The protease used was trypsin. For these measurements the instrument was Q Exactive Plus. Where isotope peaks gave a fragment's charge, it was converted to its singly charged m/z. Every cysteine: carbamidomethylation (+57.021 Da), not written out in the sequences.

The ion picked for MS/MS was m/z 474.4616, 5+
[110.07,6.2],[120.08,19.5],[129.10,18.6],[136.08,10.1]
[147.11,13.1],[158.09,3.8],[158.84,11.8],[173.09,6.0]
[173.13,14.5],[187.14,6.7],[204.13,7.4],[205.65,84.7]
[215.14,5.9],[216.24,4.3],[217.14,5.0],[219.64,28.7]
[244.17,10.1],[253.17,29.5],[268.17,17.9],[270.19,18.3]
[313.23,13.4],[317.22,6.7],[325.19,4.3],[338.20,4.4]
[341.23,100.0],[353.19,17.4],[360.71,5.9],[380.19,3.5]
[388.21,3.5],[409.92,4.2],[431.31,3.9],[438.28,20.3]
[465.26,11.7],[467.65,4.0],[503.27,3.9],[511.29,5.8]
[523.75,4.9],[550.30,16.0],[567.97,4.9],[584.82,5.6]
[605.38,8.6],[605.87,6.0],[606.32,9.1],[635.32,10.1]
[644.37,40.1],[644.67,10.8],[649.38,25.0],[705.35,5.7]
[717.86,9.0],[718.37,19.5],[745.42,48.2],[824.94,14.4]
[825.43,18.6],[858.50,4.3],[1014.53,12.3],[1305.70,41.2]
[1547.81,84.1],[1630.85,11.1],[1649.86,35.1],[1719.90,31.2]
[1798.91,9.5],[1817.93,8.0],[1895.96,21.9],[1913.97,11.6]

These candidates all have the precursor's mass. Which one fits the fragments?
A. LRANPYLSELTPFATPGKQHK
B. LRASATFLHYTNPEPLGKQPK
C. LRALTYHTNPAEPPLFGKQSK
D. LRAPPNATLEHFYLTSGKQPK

It is D, LRAPPNATLEHFYLTSGKQPK. For the b and y ions, the match counts are 5 for A, 5 for B, 4 for C and 21 for D.

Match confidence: 0.99
What each peak is:
341.23 → b(3)
1547.81 → y(13)
745.42 → y(7)
1305.70 → y(11)
644.37 → y(6)
1719.90 → y(15)
253.17 → b(2)-NH3
219.64 → b(4)²⁺
649.38 → b(6)
438.28 → b(4)
120.08 → immonium F
129.10 → y(1)-H2O
270.19 → b(2)
268.17 → b(5)²⁺
550.30 → y(14)³⁺
824.94 → y(14)²⁺
313.23 → a(3)
147.11 → y(1)
1014.53 → y(18)²⁺
1913.97 → y(17)-NH3
1630.85 → y(14)-H2O
136.08 → immonium Y
244.17 → y(2)
187.14 → TL-CO internal
110.07 → immonium H
173.09 → AT internal
360.71 → b(7)²⁺
215.14 → TL internal
511.29 → y(9)²⁺
584.82 → y(10)²⁺
858.50 → y(8)
325.19 → b(6)²⁺